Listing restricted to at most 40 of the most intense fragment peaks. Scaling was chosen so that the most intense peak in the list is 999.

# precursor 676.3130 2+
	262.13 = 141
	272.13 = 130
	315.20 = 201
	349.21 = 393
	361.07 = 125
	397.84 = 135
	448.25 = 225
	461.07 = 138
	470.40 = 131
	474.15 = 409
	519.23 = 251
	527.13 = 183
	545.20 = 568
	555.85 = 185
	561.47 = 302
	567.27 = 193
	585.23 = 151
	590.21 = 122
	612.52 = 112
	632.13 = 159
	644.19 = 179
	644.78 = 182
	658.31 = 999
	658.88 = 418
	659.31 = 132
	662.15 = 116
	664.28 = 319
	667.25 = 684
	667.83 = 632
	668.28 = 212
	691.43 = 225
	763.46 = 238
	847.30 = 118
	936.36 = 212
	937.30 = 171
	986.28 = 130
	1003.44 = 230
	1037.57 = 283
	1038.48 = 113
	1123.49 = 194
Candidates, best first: {"ATAATNMNEVSSR": "99%"}
Modified residues: none; Chemical formula: C52H90N18O22S; Bonds covered: 7 of 12; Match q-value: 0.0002; Source protein: Kinesin motor domain-containing protein (AB1Y20_007087, A0AB34J291); Location: 197-209; Protein's organism: Prymnesium parvum; Neutral mass: 1350.611 Da; Order taken from the database: A1-T2, N6-M7, N8-E9, S12-R13
Peak assignments: y2 (262.13) | b4 (315.20) | y3 (349.21) | y4 (448.25) | y9 2+ (519.23) | y11 2+ (590.21) | parent-H2O 2+ (667.25) | y6 (691.43) | y8 (936.36) | b10 (1003.44) | y9 (1037.57) | y9 isotope (1038.48)

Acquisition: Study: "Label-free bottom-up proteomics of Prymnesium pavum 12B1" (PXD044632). The sample derives from Prymnesium parvum. Sample conditions: strain: 12B1; material: lyophilized cell pellet; extract: tryptic peptides (urea/SDS lysate). Enzymatic digestion was performed using trypsin. The instrument was Orbitrap Fusion, and the fragmentation method was CID. Fragment tolerance: 0.5 m/z.